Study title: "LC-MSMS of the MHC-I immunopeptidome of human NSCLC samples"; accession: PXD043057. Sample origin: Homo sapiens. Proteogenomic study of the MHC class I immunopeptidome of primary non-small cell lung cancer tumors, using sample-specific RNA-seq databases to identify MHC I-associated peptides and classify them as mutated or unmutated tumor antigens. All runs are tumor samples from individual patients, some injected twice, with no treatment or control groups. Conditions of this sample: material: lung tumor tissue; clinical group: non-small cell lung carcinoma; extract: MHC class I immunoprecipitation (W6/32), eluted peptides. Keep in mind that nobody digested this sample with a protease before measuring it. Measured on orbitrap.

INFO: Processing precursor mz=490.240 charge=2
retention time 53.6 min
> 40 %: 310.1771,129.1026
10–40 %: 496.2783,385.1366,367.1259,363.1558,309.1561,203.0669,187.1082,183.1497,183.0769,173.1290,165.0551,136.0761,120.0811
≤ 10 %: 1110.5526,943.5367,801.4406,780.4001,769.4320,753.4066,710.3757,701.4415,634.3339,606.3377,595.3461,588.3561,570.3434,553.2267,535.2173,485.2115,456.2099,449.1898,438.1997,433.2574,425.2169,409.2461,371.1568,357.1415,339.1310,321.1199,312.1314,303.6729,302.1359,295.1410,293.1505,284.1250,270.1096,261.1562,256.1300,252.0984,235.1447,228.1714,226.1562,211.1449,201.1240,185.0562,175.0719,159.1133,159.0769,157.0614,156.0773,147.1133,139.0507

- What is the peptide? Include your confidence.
  - [Gln->pyro-Glu]-QASDVSVKY [firm, 99%]

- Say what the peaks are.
  136.0761 -> Imm-Y | 183.0769 -> b2 | 252.0984 -> b3-18 | 270.1096 -> b3 | 284.1250 -> int SDV-18 | 293.1505 -> y2-17 | 302.1359 -> int SDV | 310.1771 -> y2 | 357.1415 -> a4 | 367.1259 -> b4-18 | 385.1366 -> b4 | 409.2461 -> y3 | 496.2783 -> y4 | 553.2267 -> b6-18 | 595.3461 -> y5 | 710.3757 -> y6

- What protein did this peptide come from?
  Nucleoprotein TPR (TPR, P12270), residues 170 to 178.

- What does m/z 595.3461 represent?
  For m/z 595.3461, the assignment is y5: the last 5 residues (VSVKY), charge 1+.

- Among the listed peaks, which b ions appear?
  b2, b3 and b4.

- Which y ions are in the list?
  y2, y3, y4, y5 and y6.